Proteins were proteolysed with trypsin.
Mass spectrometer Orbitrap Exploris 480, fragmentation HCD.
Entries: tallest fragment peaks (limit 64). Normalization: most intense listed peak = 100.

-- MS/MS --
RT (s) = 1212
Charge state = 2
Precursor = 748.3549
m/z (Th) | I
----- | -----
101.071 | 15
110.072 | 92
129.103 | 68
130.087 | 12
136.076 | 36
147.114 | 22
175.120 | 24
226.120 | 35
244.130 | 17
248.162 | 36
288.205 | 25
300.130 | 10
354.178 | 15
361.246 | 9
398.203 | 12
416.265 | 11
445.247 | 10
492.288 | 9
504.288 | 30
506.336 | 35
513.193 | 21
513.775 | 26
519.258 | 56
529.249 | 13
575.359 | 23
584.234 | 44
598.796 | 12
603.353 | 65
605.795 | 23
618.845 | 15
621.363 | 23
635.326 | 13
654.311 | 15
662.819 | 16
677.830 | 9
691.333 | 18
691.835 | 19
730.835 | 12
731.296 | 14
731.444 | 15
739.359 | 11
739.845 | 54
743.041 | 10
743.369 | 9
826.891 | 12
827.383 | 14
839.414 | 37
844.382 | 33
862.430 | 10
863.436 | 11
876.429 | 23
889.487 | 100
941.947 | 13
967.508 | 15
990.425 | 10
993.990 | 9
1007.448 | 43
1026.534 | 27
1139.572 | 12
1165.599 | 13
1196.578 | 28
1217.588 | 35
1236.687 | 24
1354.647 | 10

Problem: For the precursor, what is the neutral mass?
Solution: M = (m/z − 1.00728) × 2 = 1494.695 Da.

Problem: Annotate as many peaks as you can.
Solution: y1 +R (175.120); y2 +L (288.205); y5 +SME (635.326); y7 +GF (839.414); y8 +K (967.508); y10 +GD (1139.572); y11 +G (1196.578); y11(2+) (598.796); y12(2+) +Q (662.819); y13(2+) +G (691.333); b3 +NGQ (300.130); y12-NH3(2+) (654.311); precursor-H2O(2+) (739.359); precursor-NH3(2+) (739.845); Q immonium (101.071); y13(2+) isotope (691.835)

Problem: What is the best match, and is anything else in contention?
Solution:
1. NGQGGDKGFSMELR (confidence 0.99)
Likely also present: KQDGNETAYPIHPSNVMITK [z=3] - y1 (147.114); y2 (248.162); y3 (361.246); y4 (492.288); b8 (844.382); y8 (889.487); b9 (1007.448); b11 (1217.588); y11 (1236.687); b12 (1354.647)